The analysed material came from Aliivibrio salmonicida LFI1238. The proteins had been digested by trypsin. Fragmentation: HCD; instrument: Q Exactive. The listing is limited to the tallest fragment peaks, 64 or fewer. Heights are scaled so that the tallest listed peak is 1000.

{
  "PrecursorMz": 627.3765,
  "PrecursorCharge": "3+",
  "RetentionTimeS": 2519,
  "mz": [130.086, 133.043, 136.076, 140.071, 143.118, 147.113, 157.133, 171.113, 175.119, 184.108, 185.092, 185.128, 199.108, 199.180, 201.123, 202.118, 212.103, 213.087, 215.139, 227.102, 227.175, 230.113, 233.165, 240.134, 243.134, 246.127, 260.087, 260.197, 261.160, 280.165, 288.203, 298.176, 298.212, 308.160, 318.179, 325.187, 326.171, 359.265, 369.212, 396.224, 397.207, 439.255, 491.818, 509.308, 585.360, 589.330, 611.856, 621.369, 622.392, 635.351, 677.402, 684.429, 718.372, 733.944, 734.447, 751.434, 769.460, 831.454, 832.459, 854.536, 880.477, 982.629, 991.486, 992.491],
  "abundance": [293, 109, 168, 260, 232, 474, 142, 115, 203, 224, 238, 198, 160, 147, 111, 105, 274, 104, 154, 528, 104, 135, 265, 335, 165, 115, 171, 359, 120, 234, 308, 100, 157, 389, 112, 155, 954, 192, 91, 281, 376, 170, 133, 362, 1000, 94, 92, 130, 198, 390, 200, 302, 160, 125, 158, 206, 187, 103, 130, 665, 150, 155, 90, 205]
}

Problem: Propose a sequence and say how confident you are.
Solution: QTLALLEEKGIVPEVIK (0.99)

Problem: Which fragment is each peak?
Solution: y1-NH3 (130.086), internal-GI-CO (143.118), y1 (147.113), internal-LA-CO (157.133), internal-GI (171.113), internal-LA (185.128), internal-PE-CO (199.108), internal-LL-CO (199.180), a2 (202.118), b2-H2O (212.103), b2-NH3 (213.087), internal-TL (215.139), internal-PE (227.102), internal-LL (227.175), b2 (230.113), internal-LE (243.134), y2 (260.197), internal-LAL (298.212), b3-H2O (325.187), b3-NH3 (326.171), y3 (359.265), b4-H2O (396.224), b4-NH3 (397.207), internal-IVPE (439.255), y9++ (491.818), b5-H2O (509.308), y5 (585.360), y11-H2O++ (611.856), prec-H2O+++ (621.369), b6-H2O (622.392), y12++ (677.402), y6 (684.429), y13++ (733.944), y13++ isotope (734.447), b7-H2O (751.434), y8 (854.536), b8-H2O (880.477), y9 (982.629)

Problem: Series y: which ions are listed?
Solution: y1, y2, y3, y5, y6, y8, y9, y12 and y13.

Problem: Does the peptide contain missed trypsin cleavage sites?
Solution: Yes; the enzyme missed 1, after K9.

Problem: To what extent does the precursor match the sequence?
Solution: Calc. m/z 627.3749, error +2.5 ppm.